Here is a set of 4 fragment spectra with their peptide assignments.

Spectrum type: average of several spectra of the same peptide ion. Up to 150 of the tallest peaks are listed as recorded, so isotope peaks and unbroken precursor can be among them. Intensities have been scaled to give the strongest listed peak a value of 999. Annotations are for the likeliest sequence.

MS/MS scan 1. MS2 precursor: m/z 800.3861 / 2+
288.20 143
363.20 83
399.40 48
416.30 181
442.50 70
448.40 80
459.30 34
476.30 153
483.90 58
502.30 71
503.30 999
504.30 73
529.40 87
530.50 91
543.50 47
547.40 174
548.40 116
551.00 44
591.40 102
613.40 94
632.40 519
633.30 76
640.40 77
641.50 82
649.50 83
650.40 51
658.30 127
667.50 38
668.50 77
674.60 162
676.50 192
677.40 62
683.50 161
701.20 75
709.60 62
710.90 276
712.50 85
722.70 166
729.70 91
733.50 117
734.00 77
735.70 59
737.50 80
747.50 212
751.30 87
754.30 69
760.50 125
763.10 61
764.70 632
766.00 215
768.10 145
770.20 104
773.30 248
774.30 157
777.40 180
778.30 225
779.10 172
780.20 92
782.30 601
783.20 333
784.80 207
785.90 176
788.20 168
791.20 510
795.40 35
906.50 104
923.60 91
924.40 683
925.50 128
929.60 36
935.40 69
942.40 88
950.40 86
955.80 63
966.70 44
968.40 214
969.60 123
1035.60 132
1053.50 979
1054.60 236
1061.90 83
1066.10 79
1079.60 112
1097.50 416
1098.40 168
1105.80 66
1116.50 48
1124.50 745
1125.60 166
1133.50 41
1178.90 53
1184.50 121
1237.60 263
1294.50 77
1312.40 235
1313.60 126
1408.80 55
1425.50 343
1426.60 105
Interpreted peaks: 288.20: y2, 416.30: y3, 503.30: y4, 632.40: y5, 795.40: y6, 924.40: y7, 1053.50: y8, 1124.50: y9, 1237.60: y10, 683.50: y11^2, 363.20: b3, 476.30: b4, 547.40: b5, 968.40: b8, 1097.50: b9, 1184.50: b10, 459.30: b4-NH3, 658.30: b6-H2O, 950.40: b8-H2O, 1294.50: b11-H2O, 448.40: a4, 777.40: y6-H2O or a7, 791.20: p-H2O^2, 504.30: y4+i, 633.30: y5+i, 925.50: y7+i, 969.60: b8+i, 1054.60: y8+i, 1098.40: b9+i, 1125.60: y9+i
Sequence: FSQLAEEYESQLR [very high, 99%]
Theoretical neutral mass: 1598.7577 Da

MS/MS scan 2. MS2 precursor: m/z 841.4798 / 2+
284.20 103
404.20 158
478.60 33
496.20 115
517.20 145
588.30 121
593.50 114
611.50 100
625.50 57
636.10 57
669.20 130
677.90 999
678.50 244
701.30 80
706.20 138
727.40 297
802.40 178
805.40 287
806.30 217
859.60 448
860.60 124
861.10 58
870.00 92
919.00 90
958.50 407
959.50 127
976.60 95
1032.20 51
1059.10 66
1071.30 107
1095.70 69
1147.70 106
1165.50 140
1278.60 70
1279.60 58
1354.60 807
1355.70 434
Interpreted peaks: 404.20: y3, 517.20: y4, 588.30: y5, 701.30: y6, 802.40: y7, 859.60: y8, 958.50: y9, 1071.30: y10, 1354.60: y13, 677.90: y13^2, 727.40: y14^2, 611.50: b6, 1165.50: b12, 1278.60: b13, 706.20: b7-H2O, 805.40: b8-H2O, 1147.70: b12-H2O, 860.60: y8+i, 959.50: y9+i, 1279.60: b13+i, 1355.70: y13+i
Sequence: EVVPDALVGTLALWAK [very high, 99%]
Theoretical neutral mass: 1680.9451 Da

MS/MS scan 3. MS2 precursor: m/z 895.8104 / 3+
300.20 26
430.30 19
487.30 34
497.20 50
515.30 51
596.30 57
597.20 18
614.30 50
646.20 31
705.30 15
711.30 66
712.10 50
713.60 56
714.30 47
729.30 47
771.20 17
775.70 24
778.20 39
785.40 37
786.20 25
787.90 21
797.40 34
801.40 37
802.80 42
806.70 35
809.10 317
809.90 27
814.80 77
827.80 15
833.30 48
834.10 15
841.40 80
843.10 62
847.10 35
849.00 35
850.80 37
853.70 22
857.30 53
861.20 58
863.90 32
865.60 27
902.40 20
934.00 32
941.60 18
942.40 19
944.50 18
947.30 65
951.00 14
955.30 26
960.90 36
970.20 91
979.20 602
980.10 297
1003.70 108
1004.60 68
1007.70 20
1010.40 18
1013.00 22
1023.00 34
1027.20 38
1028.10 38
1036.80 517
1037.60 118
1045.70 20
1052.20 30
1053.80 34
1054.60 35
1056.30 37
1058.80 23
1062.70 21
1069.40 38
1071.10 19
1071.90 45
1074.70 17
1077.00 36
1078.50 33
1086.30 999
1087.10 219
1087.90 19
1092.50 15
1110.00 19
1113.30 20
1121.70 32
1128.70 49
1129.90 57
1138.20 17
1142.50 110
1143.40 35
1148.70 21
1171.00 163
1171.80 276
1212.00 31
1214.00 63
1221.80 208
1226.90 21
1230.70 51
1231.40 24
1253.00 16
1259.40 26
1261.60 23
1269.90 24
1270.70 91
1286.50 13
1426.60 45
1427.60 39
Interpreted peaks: 801.40: y7, 1003.70: y9, 1230.70: y11, 778.20: y14^2, 806.70: y15^2, 979.20: y18^2, 1036.80: y19^2, 1086.30: y20^2, 1142.50: y21^2, 1171.00: y22^2, 1221.80: y23^2, 515.30: b5, 614.30: b6, 729.30: b7, 785.40: b15^2, 1128.70: b21^2, 970.20: y18-H2O^2, 809.10: y23-H2O^3, 596.30: b6-H2O, 711.30: b7-H2O, 597.20: b6-H2O+i, 1004.60: y9+i
Sequence: GWTGIVDPM(+15.99)TGKPVNLTTEELGLLK [very high, 99%]
Theoretical neutral mass: 2684.4095 Da

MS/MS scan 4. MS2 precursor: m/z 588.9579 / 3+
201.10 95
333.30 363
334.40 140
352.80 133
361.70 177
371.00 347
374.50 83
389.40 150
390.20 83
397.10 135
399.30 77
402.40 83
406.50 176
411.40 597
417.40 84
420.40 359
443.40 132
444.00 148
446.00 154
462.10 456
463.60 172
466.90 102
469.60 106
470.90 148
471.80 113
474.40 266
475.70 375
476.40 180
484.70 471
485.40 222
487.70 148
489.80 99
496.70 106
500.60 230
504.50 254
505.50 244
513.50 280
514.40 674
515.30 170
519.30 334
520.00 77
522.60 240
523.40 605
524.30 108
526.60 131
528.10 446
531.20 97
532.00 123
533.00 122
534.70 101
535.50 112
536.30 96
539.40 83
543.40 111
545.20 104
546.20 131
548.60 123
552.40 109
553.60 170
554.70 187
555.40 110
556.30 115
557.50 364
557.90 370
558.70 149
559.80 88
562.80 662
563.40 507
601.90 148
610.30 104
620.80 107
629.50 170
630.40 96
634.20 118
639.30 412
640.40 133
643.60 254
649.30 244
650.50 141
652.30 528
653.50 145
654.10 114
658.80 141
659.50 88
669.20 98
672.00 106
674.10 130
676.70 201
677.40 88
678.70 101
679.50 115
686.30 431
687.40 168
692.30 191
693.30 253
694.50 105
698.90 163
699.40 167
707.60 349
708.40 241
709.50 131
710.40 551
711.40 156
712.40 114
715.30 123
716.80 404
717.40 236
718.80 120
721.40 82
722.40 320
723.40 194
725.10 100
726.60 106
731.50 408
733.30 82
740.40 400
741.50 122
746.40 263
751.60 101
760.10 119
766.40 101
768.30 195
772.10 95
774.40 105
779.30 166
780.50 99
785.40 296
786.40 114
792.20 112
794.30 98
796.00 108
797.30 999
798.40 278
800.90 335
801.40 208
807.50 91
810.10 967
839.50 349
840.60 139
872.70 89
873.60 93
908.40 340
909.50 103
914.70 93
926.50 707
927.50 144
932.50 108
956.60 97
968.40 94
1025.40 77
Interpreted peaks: 333.30: y2, 462.10: y3, 563.40: y4, 710.40: y5, 797.30: y6, 399.30: y6^2, 926.50: y7, 1025.40: y8, 513.50: y8^2, 639.30: b6, 740.40: b7, 371.00: b7^2, 839.50: b8, 420.40: b8^2, 484.70: b9^2, 528.10: b10^2, 601.90: b11^2, 652.30: b12^2, 716.80: b13^2, 810.10: b14^2, 640.40: b6+i, 711.40: y5+i, 741.50: b7+i, 798.40: y6+i, 840.60: b8+i, 927.50: y7+i
Sequence: FHGTPVTVESFTEWK [very high, 99%]
Theoretical neutral mass: 1763.8519 Da

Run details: The sample under study is from Schizosaccharomyces pombe. Spectra were acquired by CID fragmentation. Fragment m/z values are accurate only to about 0.5.